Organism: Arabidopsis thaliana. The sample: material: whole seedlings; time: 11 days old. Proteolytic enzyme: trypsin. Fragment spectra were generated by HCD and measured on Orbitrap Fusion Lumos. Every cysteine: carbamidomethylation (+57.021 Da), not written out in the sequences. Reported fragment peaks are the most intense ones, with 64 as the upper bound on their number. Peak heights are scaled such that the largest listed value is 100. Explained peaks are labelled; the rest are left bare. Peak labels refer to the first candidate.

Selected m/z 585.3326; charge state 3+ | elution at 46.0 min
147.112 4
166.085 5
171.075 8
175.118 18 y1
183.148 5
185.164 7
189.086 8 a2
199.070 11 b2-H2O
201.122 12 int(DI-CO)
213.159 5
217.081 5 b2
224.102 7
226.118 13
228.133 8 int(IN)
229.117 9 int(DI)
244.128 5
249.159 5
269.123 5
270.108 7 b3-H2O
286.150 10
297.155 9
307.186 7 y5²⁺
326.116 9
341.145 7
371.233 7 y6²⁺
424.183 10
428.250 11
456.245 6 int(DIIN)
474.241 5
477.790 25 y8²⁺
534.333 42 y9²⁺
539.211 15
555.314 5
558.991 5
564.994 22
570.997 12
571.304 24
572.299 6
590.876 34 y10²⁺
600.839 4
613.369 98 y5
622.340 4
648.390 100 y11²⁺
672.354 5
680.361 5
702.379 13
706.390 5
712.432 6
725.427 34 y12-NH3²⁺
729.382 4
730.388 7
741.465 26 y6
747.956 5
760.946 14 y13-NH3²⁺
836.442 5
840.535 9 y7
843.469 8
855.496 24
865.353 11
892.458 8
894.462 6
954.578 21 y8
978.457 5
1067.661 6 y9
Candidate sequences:
1. ESAK[Carbamyl]DIINVKPLIDR (prob. 0.85)
2. [Carbamyl]-ESAKDIINVKPLIDR (prob. 0.05)
PTMs: carbamylation on K4
Elemental formula: C76H132N22O25
Calculated monoisotopic mass: 1752.9734 Da
Explained intensity: 59%
Backbone bonds with an ion: 9 of 14
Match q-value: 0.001
Precursor neutral mass: 1752.976 Da
Order taken from the database: E1-S2, A3-K4, P11-D14